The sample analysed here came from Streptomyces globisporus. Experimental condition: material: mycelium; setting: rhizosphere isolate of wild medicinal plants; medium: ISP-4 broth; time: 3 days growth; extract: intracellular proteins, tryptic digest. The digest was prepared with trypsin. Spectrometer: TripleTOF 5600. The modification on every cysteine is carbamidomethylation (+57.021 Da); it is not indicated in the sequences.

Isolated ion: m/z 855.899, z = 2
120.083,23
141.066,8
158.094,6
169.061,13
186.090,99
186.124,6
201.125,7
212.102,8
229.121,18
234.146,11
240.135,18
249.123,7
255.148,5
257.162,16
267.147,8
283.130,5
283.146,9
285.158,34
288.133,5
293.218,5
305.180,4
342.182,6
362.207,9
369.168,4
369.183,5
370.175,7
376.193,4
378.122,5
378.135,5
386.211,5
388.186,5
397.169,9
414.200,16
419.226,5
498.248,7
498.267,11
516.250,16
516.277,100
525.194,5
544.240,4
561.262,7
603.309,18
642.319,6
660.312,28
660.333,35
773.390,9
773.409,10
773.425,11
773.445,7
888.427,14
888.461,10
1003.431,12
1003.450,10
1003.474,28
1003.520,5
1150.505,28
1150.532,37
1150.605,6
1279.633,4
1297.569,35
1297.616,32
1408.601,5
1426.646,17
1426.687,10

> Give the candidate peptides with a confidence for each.
ANVEFFDDLGSPGGASK - 99%

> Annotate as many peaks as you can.
y2+ +SK = 234.146; y3+ +A = 305.180; y4+ +G = 362.207; y5+ +G = 419.226; y6+ +P = 516.277; y7+ +S = 603.309; y8+ +G = 660.333; y9+ +L = 773.409; y10+ +D = 888.427; y11+ +D = 1003.474; y12+ +F = 1150.532; y13+ +F = 1297.616; y14+ +E = 1426.646; b2+ +AN = 186.090; b3+ +V = 285.158; b4+ +E = 414.200; b5+ +F = 561.262; y6-H2O+ = 498.267; y8-H2O+ = 642.319; b2-NH3+ = 169.061; b3-H2O+ = 267.147; b4-NH3+ = 397.169; b5-NH3+ = 544.240; a2+ = 158.094; a3+ = 257.162; VE-CO internal = 201.125; PGG internal = 212.102; VE internal = 229.121; PGGAS internal = 370.175; Imm-F = 120.083

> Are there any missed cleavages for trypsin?
Zero missed sites.

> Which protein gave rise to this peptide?
Ferredoxin (D3105_24600, A0A2U8NLE4), residues 71 to 87 (other genes whose proteins hold it: 1).